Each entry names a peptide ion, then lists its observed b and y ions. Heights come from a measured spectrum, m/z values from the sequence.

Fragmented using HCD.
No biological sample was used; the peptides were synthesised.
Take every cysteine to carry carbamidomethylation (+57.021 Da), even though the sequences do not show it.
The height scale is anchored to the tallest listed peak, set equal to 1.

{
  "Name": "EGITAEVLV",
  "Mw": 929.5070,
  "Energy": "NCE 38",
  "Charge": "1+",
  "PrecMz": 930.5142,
  "msms": [[187.071, 0.86, "b2"], [231.170, 0.24, "y2"], [300.155, 1.00, "b3"], [401.203, 0.74, "b4"], [472.240, 0.42, "b5"], [601.283, 0.29, "b6"], [700.351, 0.05, "b7"]]
}

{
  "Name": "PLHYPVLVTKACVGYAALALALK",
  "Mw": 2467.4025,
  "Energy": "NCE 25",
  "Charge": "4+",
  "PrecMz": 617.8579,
  "msms": [[147.113, 0.08, "y1"], [211.144, 0.03, "b2"], [260.197, 0.04, "y2"], [314.723, 0.10, "y6(2+)"], [331.234, 0.08, "y3"], [348.203, 0.06, "b3"], [350.242, 0.09, "y7(2+)"], [354.197, 0.12, "b6(2+)"], [385.760, 0.07, "y8(2+)"], [410.739, 0.13, "b7(2+)"], [444.318, 0.20, "y4"], [460.274, 0.06, "b8(2+)"], [460.588, 0.04, "b12(3+)"], [467.292, 0.04, "y9(2+)"], [510.797, 0.03, "b9(2+)"], [511.266, 0.15, "b4"], [512.618, 0.14, "b14(3+)"], [515.355, 0.58, "y5"], [566.973, 0.12, "b15(3+)"], [590.652, 0.11, "b16(3+)"], [608.319, 0.02, "b5"], [614.331, 0.09, "b17(3+)"], [628.439, 0.66, "y6"], [652.026, 0.04, "b18(3+)"], [675.705, 0.05, "b19(3+)"], [690.379, 0.09, "b12(2+)"], [699.476, 0.86, "y7"], [707.388, 0.20, "b6"], [713.399, 0.05, "b20(3+)"], [739.913, 0.09, "b13(2+)"], [768.424, 1.00, "b14(2+)"], [770.513, 0.56, "y8"], [775.442, 0.12, "y15(2+)"], [820.472, 0.20, "b7"], [824.976, 0.23, "y16(2+)"], [849.955, 0.61, "b15(2+)"], [881.518, 0.15, "y17(2+)"], [885.474, 0.43, "b16(2+)"], [919.540, 0.12, "b8"], [920.993, 0.38, "b17(2+)"], [933.577, 0.12, "y9"], [990.598, 0.07, "y10"], [1013.053, 0.10, "b19(2+)"], [1020.588, 0.03, "b9"]]
}

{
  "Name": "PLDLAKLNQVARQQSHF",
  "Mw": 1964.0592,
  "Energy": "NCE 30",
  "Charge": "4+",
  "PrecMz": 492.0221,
  "msms": [[166.086, 0.23, "y1"], [211.144, 0.17, "b2"], [303.145, 0.10, "y2"], [326.171, 0.19, "b3"], [376.239, 0.03, "b7(2+)"], [390.177, 0.04, "y3"], [437.220, 0.04, "y7(2+)"], [439.255, 0.08, "b4"], [443.234, 0.01, "y11(3+)"], [483.284, 0.02, "b13(3+)"], [485.932, 0.11, "y12(3+)"], [486.754, 0.06, "y8(2+)"], [497.290, 0.02, "b9(2+)"], [509.611, 0.17, "y13(3+)"], [510.292, 0.12, "b5"], [525.970, 0.02, "b14(3+)"], [547.306, 0.27, "y14(3+)"], [550.783, 0.10, "y9(2+)"], [554.981, 0.04, "b15(3+)"], [585.648, 1.00, "y15(3+)"], [600.667, 0.03, "b16(3+)"], [607.805, 0.30, "y10(2+)"], [623.343, 0.68, "y16(3+)"], [638.387, 0.03, "b6"], [664.347, 0.34, "y11(2+)"], [724.423, 0.02, "b13(2+)"], [728.394, 0.21, "y12(2+)"], [751.471, 0.01, "b7"], [763.913, 0.20, "y13(2+)"], [820.455, 0.04, "y14(2+)"], [831.968, 0.03, "b15(2+)"], [873.433, 0.03, "y7"], [877.968, 0.03, "y15(2+)"], [972.501, 0.01, "y8"]]
}

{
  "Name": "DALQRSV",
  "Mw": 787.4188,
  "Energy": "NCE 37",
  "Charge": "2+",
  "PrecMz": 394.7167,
  "msms": [[118.086, 0.05, "y1"], [187.071, 0.20, "b2"], [205.118, 0.06, "y2"], [301.685, 0.02, "y5(2+)"], [361.219, 0.22, "y3"], [489.278, 1.00, "y4"], [584.315, 0.03, "b5"], [602.362, 0.73, "y5"], [673.399, 0.04, "y6"]]
}

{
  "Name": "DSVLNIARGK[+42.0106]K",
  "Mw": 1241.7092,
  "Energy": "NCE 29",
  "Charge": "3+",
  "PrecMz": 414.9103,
  "msms": [[147.113, 0.07, "y1"], [159.113, 0.08, "y2(2+)"], [203.066, 0.14, "b2"], [301.193, 0.03, "y5(2+)"], [302.135, 0.02, "b3"], [317.218, 0.02, "y2"], [357.735, 0.11, "y6(2+)"], [374.240, 0.02, "y3"], [414.756, 0.60, "y7(2+)"], [471.298, 1.00, "y8(2+)"], [520.832, 0.33, "y9(2+)"], [530.341, 0.05, "y4"], [564.348, 0.04, "y10(2+)"], [601.378, 0.26, "y5"], [714.462, 0.15, "y6"], [828.505, 0.26, "y7"], [941.589, 0.04, "y8"]]
}

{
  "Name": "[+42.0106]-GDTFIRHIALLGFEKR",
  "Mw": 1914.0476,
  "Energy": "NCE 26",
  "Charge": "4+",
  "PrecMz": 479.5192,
  "msms": [[175.119, 0.13, "y1"], [215.066, 0.17, "b2"], [303.214, 0.27, "y2"], [316.114, 0.13, "b3"], [318.677, 0.23, "y5(2+)"], [349.550, 0.11, "y9(3+)"], [375.219, 0.28, "y6(2+)"], [431.761, 0.14, "y7(2+)"], [432.257, 0.37, "y3"], [435.217, 0.43, "b7(2+)"], [447.270, 0.20, "y11(3+)"], [467.279, 0.71, "y8(2+)"], [484.965, 0.58, "y12(3+)"], [491.759, 0.22, "b8(2+)"], [523.821, 0.14, "y9(2+)"], [527.277, 0.28, "b9(2+)"], [533.988, 1.00, "y13(3+)"], [567.670, 0.89, "y14(3+)"], [579.325, 0.18, "y4"], [583.819, 0.40, "b10(2+)"], [592.351, 0.16, "y10(2+)"], [606.012, 0.61, "y15(3+)"], [636.346, 0.74, "y5"], [668.872, 0.45, "b12(2+)"], [732.367, 0.14, "b6"], [862.515, 0.17, "y7"], [869.426, 0.36, "b7"]]
}